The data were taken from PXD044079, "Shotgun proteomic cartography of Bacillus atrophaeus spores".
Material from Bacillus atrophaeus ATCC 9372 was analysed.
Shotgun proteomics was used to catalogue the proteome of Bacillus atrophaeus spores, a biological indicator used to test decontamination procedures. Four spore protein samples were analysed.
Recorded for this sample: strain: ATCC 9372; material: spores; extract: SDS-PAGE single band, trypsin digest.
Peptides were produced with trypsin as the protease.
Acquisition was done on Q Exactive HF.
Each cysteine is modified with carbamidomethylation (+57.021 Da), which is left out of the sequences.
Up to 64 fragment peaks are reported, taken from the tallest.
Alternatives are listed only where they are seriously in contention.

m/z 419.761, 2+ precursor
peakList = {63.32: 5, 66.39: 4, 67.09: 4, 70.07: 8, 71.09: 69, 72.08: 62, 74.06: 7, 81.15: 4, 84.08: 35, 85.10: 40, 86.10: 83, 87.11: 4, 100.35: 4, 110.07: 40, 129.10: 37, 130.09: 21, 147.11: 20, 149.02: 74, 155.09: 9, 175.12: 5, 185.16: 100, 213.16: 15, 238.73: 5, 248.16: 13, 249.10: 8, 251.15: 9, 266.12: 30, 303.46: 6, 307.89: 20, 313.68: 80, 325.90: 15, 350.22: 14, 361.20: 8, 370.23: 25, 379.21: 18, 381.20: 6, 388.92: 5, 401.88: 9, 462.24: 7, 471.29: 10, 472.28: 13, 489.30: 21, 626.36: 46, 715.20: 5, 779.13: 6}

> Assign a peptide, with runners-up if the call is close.
VIHQLTK
Estimated confidence: high

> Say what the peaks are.
147.11 = y1, 248.16 = y2, 489.30 = y4, 626.36 = y5, 313.68 = y5 2+, 370.23 = y6 2+, 213.16 = b2, 350.22 = b3, 129.10 = y1-H2O, 130.09 = y1-NH3, 471.29 = y4-H2O, 472.28 = y4-NH3, 185.16 = a2, 251.15 = int IH, 266.12 = int HQ, 379.21 = int IHQ, 72.08 = imm. V, 74.06 = imm. T, 84.08 = imm. K-NH3, 86.10 = imm. L/I, 110.07 = imm. H